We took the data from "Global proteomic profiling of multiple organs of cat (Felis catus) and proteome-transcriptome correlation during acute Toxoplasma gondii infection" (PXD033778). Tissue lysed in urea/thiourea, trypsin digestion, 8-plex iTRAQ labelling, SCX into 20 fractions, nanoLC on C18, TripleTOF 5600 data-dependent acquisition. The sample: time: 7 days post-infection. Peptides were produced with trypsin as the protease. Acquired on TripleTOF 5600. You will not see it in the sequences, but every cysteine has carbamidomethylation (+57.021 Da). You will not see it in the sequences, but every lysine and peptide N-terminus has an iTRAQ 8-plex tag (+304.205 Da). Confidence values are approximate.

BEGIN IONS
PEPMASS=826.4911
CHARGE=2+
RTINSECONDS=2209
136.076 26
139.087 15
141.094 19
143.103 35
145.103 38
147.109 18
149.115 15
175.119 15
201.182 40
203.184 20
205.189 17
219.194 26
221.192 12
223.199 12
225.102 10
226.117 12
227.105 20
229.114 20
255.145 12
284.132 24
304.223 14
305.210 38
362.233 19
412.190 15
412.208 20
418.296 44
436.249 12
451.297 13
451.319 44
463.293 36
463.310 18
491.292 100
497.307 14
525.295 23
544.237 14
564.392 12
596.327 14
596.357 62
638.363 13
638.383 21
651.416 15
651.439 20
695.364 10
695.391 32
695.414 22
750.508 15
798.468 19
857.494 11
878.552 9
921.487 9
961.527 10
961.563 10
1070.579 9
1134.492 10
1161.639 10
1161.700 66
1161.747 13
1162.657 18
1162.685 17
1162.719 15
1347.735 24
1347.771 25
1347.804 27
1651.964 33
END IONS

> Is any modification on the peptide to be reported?
No, there is none to report.

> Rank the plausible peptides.
WPWQVSLK (almost certain)

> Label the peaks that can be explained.
  451.319 y1
  463.293 a1
  491.292 b1
  564.392 y2
  651.439 y3
  750.508 y4
  878.552 y5
  1070.579 b6-H2O
  1161.700 y7

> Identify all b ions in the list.
b1.